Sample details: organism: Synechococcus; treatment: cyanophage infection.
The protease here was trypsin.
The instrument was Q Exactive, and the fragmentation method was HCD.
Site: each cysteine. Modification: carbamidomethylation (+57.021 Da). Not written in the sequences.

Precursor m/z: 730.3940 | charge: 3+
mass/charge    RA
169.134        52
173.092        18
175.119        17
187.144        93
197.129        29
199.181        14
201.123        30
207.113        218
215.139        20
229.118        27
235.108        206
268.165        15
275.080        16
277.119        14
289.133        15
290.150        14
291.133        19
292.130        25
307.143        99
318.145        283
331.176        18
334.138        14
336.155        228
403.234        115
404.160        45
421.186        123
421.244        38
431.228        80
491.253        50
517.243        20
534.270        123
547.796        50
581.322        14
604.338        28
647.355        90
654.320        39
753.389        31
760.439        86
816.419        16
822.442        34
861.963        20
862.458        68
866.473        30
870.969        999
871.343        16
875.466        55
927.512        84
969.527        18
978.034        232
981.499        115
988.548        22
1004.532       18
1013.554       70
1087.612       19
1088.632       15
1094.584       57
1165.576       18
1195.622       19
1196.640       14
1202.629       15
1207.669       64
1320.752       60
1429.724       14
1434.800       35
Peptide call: YATIPGVREDVLDILLNCK
How sure: 0.99
Modifications: only the fixed ones
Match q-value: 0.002
Precursor neutral mass: 2188.160 Da
Order taken from the database: G6-D10, C18-K19
Assigned peaks: 173.092 AT internal | 187.144 TI-CO internal | 197.129 TI-H2O internal | 201.123 LD-CO internal | 207.113 a2 | 215.139 TI internal | 229.118 LD internal | 235.108 b2 | 268.165 IPG internal | 275.080 NC internal | 289.133 y2-H2O | 307.143 y2 | 318.145 b3-H2O | 336.155 b3 | 404.160 y3-NH3 | 421.186 y3 | 431.228 b4-H2O | 517.243 y4-NH3 | 534.270 y4 | 647.355 y5 | 654.320 PGVRED internal | 760.439 y6 | 822.442 y14++ | 861.963 y15-H2O++ | 862.458 y15-NH3++ | 870.969 y15++ | 875.466 y7 | 927.512 y16++ | 978.034 y17++ | 988.548 y8 | 1013.554 y18++ | 1087.612 y9 | 1429.724 b13